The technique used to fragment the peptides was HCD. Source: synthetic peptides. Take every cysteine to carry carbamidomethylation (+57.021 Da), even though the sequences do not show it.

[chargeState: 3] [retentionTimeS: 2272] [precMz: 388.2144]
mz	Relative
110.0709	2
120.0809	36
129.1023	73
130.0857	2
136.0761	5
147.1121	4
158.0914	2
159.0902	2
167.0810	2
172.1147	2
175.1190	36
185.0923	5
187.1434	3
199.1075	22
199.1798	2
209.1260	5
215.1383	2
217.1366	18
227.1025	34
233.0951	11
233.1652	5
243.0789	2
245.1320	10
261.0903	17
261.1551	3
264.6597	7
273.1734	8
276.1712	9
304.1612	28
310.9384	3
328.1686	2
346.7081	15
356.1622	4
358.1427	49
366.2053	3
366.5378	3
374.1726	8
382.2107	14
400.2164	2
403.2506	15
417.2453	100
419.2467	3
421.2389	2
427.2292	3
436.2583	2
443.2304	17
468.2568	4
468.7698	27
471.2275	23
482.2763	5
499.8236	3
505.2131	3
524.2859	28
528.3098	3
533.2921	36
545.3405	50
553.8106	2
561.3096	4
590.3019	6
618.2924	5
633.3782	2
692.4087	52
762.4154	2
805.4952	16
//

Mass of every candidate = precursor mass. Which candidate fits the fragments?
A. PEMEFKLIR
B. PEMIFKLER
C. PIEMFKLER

Answer B: PEMIFKLER.

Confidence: very strong
Ions assigned: 175.1190 is y1 +R | 304.1612 is y2 +E | 417.2453 is y3 +L | 209.1260 is y3(2+) | 545.3405 is y4 +K | 273.1734 is y4(2+) | 692.4087 is y5 +F | 346.7081 is y5(2+) | 805.4952 is y6 +I | 403.2506 is y6(2+) | 468.7698 is y7(2+) +M | 533.2921 is y8(2+) +E | 227.1025 is b2 +PE | 358.1427 is b3 +M | 471.2275 is b4 +I | 618.2924 is b5 +F | 158.0914 is y1-NH3 | 400.2164 is y3-NH3 | 528.3098 is y4-NH3 | 264.6597 is y4-NH3(2+) | 524.2859 is y8-H2O(2+) | 421.2389 is b7-H2O(2+) | 199.1075 is a2 | 443.2304 is a4 | 590.3019 is a5 | 382.2107 is precursor-H2O(3+) | 217.1366 is internal MI-CO | 233.0951 is internal EM-CO | 243.0789 is internal EM-H2O | 245.1320 is internal MI | 261.0903 is internal EM | 276.1712 is internal FK | 356.1622 is internal EMI-H2O | 374.1726 is internal EMI | 120.0809 is imm(F)